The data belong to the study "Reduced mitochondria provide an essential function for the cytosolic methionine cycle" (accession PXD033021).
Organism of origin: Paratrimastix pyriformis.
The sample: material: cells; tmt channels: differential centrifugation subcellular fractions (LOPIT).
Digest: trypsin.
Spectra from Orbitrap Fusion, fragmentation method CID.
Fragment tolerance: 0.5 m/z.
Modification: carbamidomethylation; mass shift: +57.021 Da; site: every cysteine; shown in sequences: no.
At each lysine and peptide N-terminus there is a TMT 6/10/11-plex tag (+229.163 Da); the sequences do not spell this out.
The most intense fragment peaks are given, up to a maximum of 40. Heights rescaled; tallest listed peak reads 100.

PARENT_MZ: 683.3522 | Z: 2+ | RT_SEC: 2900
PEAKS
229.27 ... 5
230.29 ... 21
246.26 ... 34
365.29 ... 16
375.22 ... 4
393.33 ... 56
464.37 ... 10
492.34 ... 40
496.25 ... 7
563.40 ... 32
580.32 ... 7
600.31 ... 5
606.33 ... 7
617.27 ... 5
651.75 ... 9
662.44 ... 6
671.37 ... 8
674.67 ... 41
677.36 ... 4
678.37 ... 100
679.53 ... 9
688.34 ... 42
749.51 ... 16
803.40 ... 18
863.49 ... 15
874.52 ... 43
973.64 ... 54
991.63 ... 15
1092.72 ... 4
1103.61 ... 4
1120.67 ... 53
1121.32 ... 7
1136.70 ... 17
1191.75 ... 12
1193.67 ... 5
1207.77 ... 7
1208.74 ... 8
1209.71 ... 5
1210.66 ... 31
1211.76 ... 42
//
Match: YVADANQEAR (confidence 0.99)
Mods: only the fixed ones
Elemental formula: C55[13C]4H93N16[15N]O20
Calculated monoisotopic mass: 1364.6887 Da
Precursor mass error: +0.8 ppm
Share of listed intensity explained: 78%
Cleavages seen: 9 of 9
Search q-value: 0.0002
Protein: U3 small nucleolar RNA-associated protein 18 (PAPYR_4973, A0ABQ8UPA9)
Residues: 191-200
Taxon: Paratrimastix pyriformis
Order not shown by the fragments: none
Marked peaks: 229.27 = y2-NH3; 246.26 = y2; 365.29 = a1; 375.22 = y3; 393.33 = b1; 464.37 = a2; 492.34 = b2; 563.40 = b3; 600.31 = y5-NH3; 617.27 = y5; 671.37 = y6-NH3; 674.67 = p-H2O++; 678.37 = b4; 679.53 = b4 iso1; 688.34 = y6; 749.51 = b5; 803.40 = y7; 863.49 = b6; 874.52 = y8; 973.64 = y9; 991.63 = b7; 1092.72 = a8; 1103.61 = b8-NH3; 1120.67 = b8; 1191.75 = b9